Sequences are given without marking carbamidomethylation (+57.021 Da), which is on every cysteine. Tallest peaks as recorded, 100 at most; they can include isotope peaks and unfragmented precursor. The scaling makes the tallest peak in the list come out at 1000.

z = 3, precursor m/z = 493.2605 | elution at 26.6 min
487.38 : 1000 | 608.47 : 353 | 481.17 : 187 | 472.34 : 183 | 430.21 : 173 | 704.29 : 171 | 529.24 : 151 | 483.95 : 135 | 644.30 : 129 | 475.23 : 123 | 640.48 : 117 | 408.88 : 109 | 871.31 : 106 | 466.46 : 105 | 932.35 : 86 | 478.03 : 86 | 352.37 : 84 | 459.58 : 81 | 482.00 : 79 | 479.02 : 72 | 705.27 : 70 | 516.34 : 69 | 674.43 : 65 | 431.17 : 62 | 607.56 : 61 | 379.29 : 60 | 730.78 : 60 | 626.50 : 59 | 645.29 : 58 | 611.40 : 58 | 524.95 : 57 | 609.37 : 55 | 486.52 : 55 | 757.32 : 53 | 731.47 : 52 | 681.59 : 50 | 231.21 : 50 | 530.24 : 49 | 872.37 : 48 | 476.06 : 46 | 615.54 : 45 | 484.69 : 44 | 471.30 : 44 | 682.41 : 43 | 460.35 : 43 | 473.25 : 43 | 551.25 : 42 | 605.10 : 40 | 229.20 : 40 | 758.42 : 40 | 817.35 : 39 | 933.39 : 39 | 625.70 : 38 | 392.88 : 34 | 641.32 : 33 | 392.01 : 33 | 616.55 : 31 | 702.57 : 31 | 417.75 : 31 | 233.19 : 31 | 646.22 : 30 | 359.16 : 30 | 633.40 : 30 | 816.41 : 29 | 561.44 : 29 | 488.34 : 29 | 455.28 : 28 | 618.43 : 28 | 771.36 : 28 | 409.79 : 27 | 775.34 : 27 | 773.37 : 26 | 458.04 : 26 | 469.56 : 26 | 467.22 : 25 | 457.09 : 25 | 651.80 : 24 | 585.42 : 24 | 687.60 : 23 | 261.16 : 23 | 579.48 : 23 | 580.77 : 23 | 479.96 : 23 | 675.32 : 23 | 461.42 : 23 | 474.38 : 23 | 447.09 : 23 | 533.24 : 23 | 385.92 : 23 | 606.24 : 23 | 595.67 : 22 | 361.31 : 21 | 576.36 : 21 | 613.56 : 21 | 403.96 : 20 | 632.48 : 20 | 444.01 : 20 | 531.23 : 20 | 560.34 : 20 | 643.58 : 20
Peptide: QQVHVELDVAKPD (99%)
Molecular formula: C64H104N18O22
Theoretical neutral mass: 1476.7573 Da
Intensity explained: 37%
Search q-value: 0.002
Source protein: Glial fibrillary acidic protein (GFAP, P14136)
Organism: Homo sapiens
Measured neutral mass: 1476.760 Da
Specificity: one end was not made by the enzyme
Order not shown by the fragments: Q1-E6, K11-D13
Fragment matches: 487.38 = prec-H2O+++; 430.21 = y4; 704.29 = b6-NH3; 529.24 = y5; 644.30 = y6; 475.23 = b8++ or b4-H2O; 408.88 = b7-H2O++; 466.46 = b8-H2O++; 352.37 = b6-H2O++; 705.27 = b6-NH3 M+1; 431.17 = y4 M+1; 645.29 = y6 M+1; 757.32 = y7; 530.24 = y5 M+1; 359.16 = y3

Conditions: In terms of species, the sample is from Homo sapiens. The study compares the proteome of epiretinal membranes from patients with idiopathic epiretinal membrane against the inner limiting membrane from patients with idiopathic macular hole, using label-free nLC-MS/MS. Membranes lysed in SDC/DTT/TEAB, filter-aided digestion with trypsin, SDC removed by ethyl acetate extraction; label-free nLC-MS/MS on Orbitrap Fusion with 50 cm C18 column, 60 min gradient, ion-trap CID MS2. Sample details: material: epiretinal membrane; clinical group: idiopathic epiretinal membrane. The peptides come from proteins digested with trypsin. Acquisition: CID on Orbitrap Fusion. MS2 resolution: low (0.5 m/z tolerance).